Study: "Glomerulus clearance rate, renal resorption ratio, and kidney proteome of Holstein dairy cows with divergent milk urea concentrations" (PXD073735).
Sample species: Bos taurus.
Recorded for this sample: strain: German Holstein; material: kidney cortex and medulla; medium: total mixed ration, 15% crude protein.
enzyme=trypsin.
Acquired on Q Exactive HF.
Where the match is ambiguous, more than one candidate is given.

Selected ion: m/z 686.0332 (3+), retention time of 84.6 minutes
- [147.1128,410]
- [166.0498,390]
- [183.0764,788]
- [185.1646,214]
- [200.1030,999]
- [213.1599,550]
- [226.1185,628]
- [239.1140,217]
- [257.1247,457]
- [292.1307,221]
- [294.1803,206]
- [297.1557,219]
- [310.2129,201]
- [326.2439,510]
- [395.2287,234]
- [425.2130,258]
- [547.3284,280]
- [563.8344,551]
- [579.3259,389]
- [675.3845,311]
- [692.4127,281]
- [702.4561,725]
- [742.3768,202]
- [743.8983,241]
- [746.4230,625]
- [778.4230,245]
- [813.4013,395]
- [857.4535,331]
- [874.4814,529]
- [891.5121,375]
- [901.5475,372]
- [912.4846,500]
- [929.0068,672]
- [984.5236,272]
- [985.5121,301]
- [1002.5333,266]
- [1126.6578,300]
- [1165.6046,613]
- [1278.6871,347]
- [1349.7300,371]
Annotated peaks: 147.1128 (y1 +K), 547.3284 (y4 +C(pam)LL), 675.3845 (y5 +Q), 746.4230 (y6 +A), 874.4814 (y7 +Q), 1002.5333 (y8 +Q), 1165.6046 (y9 +Y), 1278.6871 (y10 +I), 1349.7300 (y11 +A), 743.8983 (y12(2+) +H), 929.0068 (y16(2+)), 200.1030 (b2 +AQ), 257.1247 (b3 +G), 778.4230 (b8), 891.5121 (b9 +I), 857.4535 (y7-NH3), 985.5121 (y8-NH3), 984.5236 (y17-NH3(2+)), 183.0764 (b2-NH3), 239.1140 (b3-H2O), 185.1646 (internal LV-CO), 213.1599 (internal LV), 292.1307 (internal YQ)
Rank 1: AQGLVTHAIYQQAQC(pam)LLK
Estimated probability: 0.90
Modified residues: propionamide on C15
Formula: C91H150N26O26S
Monoisotopic mass: 2055.0935 Da
Precursor mass error: -7.7 ppm
Share of listed intensity explained: 60%
Observed mass: 2055.078 Da
Order not shown by the fragments: A1-Q2, L4-T6, C15-L17